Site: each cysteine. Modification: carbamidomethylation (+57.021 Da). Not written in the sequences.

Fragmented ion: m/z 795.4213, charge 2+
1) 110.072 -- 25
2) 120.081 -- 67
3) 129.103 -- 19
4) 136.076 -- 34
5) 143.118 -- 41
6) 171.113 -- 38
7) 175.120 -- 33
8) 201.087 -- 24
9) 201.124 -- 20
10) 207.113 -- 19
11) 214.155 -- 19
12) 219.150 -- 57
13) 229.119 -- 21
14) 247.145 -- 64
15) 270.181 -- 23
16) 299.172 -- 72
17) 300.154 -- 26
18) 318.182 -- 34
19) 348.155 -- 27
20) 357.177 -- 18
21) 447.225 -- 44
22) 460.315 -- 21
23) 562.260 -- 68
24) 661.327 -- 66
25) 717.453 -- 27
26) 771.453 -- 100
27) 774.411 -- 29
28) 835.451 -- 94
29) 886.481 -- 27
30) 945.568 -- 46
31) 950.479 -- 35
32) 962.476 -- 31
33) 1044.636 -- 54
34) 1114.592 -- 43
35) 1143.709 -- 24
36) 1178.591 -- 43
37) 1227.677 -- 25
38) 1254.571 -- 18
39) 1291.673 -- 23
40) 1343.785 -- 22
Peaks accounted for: 175.120 = y1, 835.451 = y7, 950.479 = y8, 1178.591 = y10, 1291.673 = y11, 171.113 = b2, 299.172 = b3, 771.453 = y7-CH4SO, 886.481 = y8-CH4SO, 1114.592 = y10-CH4SO, 1227.677 = y11-CH4SO, 143.118 = a2, 270.181 = internal VGL, 357.177 = internal QID, 120.081 = Imm-F
Sequence: AVQIDIDPFM[Oxidation]VGLR
Assignment confidence: 0.90
Formula: C71H116N18O21S
Error: -0.2 ppm
Share of listed intensity explained: 45%
Bonds covered: 6 of 13
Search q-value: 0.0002
Taxon: Streptomyces rimosus
Observed mass: 1588.828 Da
Order taken from the database: A1-V2, D5-I6, P8-L13

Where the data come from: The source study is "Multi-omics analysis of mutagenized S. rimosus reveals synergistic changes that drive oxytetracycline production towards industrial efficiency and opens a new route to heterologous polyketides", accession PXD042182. Sample organism: Streptomyces rimosus subsp. rimosus. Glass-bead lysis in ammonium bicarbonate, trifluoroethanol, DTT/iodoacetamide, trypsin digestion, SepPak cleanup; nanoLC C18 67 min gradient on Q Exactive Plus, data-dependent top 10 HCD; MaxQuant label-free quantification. Experimental condition: material: cells. The proteins were cleaved with trypsin. Note that fragments of known charge are reported as if singly charged.